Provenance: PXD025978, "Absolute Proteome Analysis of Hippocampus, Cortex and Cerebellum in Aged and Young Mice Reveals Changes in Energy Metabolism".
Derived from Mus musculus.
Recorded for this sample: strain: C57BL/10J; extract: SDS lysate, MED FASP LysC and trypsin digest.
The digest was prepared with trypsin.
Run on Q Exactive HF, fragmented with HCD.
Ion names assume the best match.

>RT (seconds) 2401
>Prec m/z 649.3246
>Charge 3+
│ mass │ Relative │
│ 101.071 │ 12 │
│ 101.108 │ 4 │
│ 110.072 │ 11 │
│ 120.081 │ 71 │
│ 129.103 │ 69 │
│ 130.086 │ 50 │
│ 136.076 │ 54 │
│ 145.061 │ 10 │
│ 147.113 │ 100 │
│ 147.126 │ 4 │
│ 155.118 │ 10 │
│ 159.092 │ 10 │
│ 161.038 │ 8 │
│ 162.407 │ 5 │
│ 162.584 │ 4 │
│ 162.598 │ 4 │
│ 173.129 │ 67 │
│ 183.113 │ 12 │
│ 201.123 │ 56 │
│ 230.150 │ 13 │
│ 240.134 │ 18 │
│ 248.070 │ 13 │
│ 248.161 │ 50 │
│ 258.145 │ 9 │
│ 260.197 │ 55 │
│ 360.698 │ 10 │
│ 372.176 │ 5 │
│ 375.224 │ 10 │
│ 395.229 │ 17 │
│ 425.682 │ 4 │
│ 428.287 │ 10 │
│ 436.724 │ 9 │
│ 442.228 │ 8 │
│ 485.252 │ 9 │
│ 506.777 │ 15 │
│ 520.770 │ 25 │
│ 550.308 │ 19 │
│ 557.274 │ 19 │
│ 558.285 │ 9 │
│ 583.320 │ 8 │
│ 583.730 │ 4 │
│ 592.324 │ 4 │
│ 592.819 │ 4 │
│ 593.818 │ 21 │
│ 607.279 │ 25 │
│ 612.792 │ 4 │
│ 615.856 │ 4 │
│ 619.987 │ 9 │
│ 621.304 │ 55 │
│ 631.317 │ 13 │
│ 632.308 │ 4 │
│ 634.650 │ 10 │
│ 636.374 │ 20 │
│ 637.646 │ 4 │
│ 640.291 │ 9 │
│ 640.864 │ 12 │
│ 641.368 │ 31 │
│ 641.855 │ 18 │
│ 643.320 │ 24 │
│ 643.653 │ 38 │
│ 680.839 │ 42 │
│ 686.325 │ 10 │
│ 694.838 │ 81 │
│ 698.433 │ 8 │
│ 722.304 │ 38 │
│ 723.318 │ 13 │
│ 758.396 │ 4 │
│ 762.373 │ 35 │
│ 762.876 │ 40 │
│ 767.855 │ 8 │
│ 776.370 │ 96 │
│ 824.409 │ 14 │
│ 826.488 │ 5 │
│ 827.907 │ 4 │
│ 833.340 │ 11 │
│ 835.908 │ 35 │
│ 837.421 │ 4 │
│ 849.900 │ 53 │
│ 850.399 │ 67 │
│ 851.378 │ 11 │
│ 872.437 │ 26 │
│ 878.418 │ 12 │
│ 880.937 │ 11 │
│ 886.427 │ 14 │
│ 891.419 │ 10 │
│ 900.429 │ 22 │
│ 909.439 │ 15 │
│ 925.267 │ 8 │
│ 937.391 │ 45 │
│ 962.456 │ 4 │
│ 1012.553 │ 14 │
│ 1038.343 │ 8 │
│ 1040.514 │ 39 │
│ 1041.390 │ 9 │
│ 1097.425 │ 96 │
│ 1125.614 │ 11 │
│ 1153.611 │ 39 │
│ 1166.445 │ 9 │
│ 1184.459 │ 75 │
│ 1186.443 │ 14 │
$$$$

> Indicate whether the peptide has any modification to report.
No, nothing to report.

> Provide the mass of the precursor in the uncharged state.
A neutral mass of 1944.952 Da follows from (m/z − 1.00728) × 3.

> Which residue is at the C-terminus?
Residue: lysine (K).

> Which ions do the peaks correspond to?
147.113 (y1), 248.161 (y2), 395.229 (y3), 558.285 (y4), 962.456 (y7), 442.228 (b7^2+), 557.274 (b9^2+), 621.304 (b10^2+), 694.838 (b11^2+), 776.370 (b12^2+), 849.900 (b13^2+), 900.429 (b14^2+), 129.103 (y1-H2O), 130.086 (y1-NH3), 230.150 (y2-H2O), 886.427 (y14-H2O^2+), 612.792 (b10-NH3^2+), 686.325 (b11-NH3^2+), 767.855 (b12-NH3^2+), 891.419 (b14-H2O^2+), 643.320 (precursor-H2O^3+), 643.653 (precursor-NH3^3+), 101.071 (immonium Q), 101.108 (immonium K), 120.081 (immonium F), 136.076 (immonium Y), 850.399 (b13^2+ isotope)

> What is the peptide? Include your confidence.
RRANQQETEQFYFTK 99%
Another precursor seems to contribute: LSGCSQDCEDLK, 2+, precursor 649.28. Ions: 201.123 (b2), 258.145 (b3), 260.197 (y2), 375.224 (y3), 607.279 (y5), 722.304 (y6), 937.391 (y8), 1097.425 (y10), 1184.459 (y11)